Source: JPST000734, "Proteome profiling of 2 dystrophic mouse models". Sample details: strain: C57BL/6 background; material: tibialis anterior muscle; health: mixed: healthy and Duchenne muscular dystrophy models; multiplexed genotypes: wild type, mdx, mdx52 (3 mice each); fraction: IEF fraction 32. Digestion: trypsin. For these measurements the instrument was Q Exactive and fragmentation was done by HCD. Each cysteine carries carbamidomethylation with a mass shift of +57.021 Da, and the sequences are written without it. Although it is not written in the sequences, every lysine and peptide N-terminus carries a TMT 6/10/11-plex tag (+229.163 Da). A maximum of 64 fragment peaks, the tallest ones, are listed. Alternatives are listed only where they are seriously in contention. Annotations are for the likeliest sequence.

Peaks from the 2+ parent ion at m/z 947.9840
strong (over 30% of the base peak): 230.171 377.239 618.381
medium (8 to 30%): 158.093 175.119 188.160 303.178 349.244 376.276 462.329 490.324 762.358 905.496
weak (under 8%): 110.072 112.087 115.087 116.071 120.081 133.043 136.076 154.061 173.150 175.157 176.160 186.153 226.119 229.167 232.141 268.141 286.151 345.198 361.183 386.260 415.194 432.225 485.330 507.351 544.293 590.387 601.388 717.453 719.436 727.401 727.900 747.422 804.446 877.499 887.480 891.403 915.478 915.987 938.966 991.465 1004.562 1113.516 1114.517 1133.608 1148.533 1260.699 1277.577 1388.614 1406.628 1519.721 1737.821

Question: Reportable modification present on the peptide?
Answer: No, nothing to report.

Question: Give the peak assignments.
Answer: {"175.119": "y1", "303.178": "y2", "432.225": "y3", "762.358": "y6", "891.403": "y7", "1148.533": "y10", "1277.577": "y11", "377.239": "b1", "490.324": "b2", "618.381": "b3", "747.422": "b4", "804.446": "b5", "905.496": "b6", "1004.562": "b7", "1133.608": "b8", "158.093": "y1-NH3", "286.151": "y2-NH3", "415.194": "y3-NH3", "1388.614": "y12-NH3", "887.480": "b6-H2O", "349.244": "a1", "462.329": "a2", "590.387": "a3", "877.499": "a6", "112.087": "imm R-NH3", "120.081": "imm F", "133.043": "imm C(cam)", "230.171": "whole tag"}

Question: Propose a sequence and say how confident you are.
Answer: FLQEGTVEGCLEQR
Match confidence: secure